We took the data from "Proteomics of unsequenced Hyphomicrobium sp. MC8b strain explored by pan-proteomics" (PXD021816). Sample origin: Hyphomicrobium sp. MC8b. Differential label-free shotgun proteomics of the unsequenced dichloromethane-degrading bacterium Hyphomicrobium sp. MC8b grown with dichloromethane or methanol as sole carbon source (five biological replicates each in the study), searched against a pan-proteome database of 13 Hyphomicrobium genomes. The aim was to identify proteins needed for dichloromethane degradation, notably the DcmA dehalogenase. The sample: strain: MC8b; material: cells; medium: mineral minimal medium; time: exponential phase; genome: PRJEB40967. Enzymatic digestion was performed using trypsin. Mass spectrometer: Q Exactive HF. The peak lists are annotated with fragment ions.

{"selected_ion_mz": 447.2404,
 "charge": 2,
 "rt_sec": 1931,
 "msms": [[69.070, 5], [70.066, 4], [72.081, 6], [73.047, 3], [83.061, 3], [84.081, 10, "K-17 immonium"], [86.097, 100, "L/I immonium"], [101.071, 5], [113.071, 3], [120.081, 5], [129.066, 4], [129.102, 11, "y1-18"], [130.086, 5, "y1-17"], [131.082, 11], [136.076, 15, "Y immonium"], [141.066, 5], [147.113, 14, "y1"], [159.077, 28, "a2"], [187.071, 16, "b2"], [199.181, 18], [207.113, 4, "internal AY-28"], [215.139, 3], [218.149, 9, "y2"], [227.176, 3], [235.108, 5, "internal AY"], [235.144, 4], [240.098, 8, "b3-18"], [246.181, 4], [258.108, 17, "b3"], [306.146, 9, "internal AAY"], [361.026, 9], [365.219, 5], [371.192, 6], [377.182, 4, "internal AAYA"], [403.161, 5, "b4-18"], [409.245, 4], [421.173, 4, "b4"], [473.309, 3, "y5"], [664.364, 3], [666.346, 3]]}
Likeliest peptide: DAAYAAIAK
ID confidence: 0.99
Lower-ranked matches: n/a
Modified residues: none
Calculated monoisotopic mass: 892.4654 Da
Precursor error: +0.9 ppm
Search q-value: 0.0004
Measured neutral mass: 892.466 Da
Stretches of unproven order: D1-A2, A5-I7